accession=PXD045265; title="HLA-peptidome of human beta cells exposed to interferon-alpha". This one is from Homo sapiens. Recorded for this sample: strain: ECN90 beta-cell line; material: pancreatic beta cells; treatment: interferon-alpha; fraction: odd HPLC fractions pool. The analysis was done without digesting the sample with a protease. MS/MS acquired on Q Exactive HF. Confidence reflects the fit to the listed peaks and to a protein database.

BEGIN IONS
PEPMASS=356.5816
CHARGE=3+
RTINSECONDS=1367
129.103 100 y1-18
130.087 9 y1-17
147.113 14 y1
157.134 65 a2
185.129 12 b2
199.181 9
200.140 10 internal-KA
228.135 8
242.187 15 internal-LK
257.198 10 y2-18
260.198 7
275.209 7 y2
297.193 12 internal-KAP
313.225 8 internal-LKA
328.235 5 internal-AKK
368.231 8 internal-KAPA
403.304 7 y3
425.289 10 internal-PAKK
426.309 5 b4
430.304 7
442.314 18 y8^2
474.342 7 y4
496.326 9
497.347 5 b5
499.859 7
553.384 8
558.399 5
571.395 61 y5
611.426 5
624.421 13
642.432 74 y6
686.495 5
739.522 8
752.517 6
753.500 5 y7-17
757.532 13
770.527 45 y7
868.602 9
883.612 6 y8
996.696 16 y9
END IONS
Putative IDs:
1) ALLKAPAKKK	very strong
Elemental formula: C50H94N14O11
Theoretical neutral mass: 1066.7226 Da
Precursor mass error: +0.3 ppm
Bond coverage: 9 of 9
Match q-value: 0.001
Protein match: Leydig cell tumor 10 kDa protein homolog (C19orf53, Q9UNZ5)
Organism: Homo sapiens
Precursor neutral mass: 1066.723 Da
Residues whose order the peaks leave open: none